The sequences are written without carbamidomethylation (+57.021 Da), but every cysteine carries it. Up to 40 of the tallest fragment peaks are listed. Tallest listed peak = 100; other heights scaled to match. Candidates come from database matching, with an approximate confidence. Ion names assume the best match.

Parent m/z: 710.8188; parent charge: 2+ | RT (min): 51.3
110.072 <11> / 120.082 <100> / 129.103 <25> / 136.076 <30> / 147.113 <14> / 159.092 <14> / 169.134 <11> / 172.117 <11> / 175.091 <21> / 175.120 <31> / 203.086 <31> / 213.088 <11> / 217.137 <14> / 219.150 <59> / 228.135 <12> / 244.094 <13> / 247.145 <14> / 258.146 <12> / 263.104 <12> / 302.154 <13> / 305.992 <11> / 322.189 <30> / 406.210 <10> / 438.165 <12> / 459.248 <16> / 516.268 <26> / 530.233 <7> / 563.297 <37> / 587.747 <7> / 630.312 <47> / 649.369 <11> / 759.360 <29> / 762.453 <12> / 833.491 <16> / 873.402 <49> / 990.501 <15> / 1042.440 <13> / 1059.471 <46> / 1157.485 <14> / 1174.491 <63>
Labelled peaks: 175.120 (y1 +R), 322.189 (y2 +F), 459.248 (y3 +H), 516.268 (y4 +G), 630.312 (y5 +N), 759.360 (y6 +E), 873.402 (y7 +N), 1059.471 (y9 +GE), 530.233 (y9^2), 1174.491 (y10 +D), 587.747 (y10^2), 247.145 (b2 +VF), 1042.440 (y9-NH3), 219.150 (a2), 244.094 (EN internal), 263.104 (FD internal), 110.072 (H immonium), 120.082 (F immonium)
What it could be:
- VFDGENENGHFR - 99%
Modifications: none
Calculated monoisotopic mass: 1419.6167 Da
Intensity explained: 62%
Bond coverage: 9 of 11
Precursor neutral mass: 1419.623 Da

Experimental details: The sample derives from Homo sapiens. Fragmentation was carried out by HCD.